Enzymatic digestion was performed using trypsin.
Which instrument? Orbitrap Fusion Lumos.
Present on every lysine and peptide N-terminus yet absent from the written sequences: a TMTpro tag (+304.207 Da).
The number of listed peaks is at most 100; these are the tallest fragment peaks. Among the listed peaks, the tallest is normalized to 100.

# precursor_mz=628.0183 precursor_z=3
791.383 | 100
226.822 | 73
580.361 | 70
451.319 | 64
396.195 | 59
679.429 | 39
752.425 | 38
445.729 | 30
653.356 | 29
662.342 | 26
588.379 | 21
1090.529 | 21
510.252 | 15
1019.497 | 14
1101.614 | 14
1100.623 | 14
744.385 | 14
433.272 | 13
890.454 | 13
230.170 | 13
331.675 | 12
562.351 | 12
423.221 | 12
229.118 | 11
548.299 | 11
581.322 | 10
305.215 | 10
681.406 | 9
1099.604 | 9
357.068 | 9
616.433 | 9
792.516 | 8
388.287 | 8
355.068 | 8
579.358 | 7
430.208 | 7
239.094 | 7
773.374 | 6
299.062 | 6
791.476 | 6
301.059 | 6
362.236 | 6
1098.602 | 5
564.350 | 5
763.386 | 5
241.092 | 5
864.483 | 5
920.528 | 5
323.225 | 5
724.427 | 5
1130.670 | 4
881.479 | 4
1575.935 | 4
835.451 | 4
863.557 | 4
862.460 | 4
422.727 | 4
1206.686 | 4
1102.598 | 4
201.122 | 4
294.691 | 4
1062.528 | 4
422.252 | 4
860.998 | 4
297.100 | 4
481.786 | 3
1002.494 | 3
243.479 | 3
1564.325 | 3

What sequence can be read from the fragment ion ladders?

The precursor at m/z 628.0183 with charge 3+ has a neutral mass of 1881.033 Da.

y-ion ladder, read starting at the C-terminus, from H2O plus a proton (19.018):
y1 451.319: +432.301 = K(+304.21)
y2 580.361: +129.042 = E
y3 679.429: +99.068 = V
y4 792.516: +113.087 = L/I
y5 863.557: +71.041 = A
Mass difference, last y ion to MH+: 1018.48 = a gap of unknown composition

We read the b series from the N-terminus, starting from a proton (1.007):
b1 362.236: +361.229 = G with the terminal +304.21
b2 433.272: +71.036 = A
b3 548.299: +115.027 = a gap consistent with D
b4 662.342: +114.043 = N
b5 791.383: +129.041 = E
b6 890.454: +99.071 = V
b7 1019.497: +129.043 = E
b8 1090.529: +71.032 = A

So far the sequence reads GA[gap 115.027]NEVEALVEK, with masses in place of the unread parts. Read L as L or I.

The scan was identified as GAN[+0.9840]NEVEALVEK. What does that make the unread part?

Gap 115.027 -> N[+0.9840] (115.027)
Calculated mass 1881.034 Da; observed 1881.033 Da.

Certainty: good
Interpreted peaks: {"451.319": "y1", "580.361": "y2", "679.429": "y3", "792.516": "y4", "863.557": "y5", "362.236": "b1", "433.272": "b2", "548.299": "b3", "662.342": "b4", "791.383": "b5", "890.454": "b6", "1019.497": "b7", "1090.529": "b8", "562.351": "y2-H2O", "773.374": "b5-H2O", "763.386": "a5", "862.460": "a6", "201.122": "EV-CO internal", "229.118": "EV internal", "305.215": "whole tag"}